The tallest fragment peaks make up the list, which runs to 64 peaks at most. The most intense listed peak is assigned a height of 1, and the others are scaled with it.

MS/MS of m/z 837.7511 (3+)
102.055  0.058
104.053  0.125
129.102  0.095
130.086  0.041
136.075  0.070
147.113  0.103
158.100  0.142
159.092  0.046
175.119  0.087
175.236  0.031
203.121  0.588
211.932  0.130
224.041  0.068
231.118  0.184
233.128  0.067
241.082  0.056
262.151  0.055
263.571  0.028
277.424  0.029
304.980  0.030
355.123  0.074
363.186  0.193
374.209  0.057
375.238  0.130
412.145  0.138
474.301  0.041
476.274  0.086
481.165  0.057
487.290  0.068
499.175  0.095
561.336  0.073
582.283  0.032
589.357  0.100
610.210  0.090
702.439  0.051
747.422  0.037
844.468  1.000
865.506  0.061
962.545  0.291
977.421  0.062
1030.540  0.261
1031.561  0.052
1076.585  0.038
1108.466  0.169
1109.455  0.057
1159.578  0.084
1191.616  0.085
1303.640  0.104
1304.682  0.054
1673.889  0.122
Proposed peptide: MVTDSDKMEAVLDNPYILITDK
How sure: 99%
Elemental formula: C109H179N25O38S2
Calculated monoisotopic mass: 2510.2284 Da
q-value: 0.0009
Termini: one end was not made by the enzyme
Order taken from the database: M1-V2, T3-A10, V11-L12, T20-D21
Fragment annotation: a2 203.121, y8 962.545, y3 363.186, b2 231.118, b10 1108.466, M immonium 104.053, y1 147.113, y5 589.357, y1-H2O 129.102, y4 476.274, y10 1191.616, Y immonium 136.075, internal PYIL 487.290, y7 865.506, E immonium 102.055, internal PYI 374.209, y6 702.439, y1-NH3 130.086, y9 1076.585

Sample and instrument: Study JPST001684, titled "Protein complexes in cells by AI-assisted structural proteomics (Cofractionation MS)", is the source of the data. The analysed material came from Bacillus subtilis subsp. subtilis str. 168. Recorded for this sample: strain: 168. The digesting enzyme was trypsin. Note that the instrument was Q Exactive.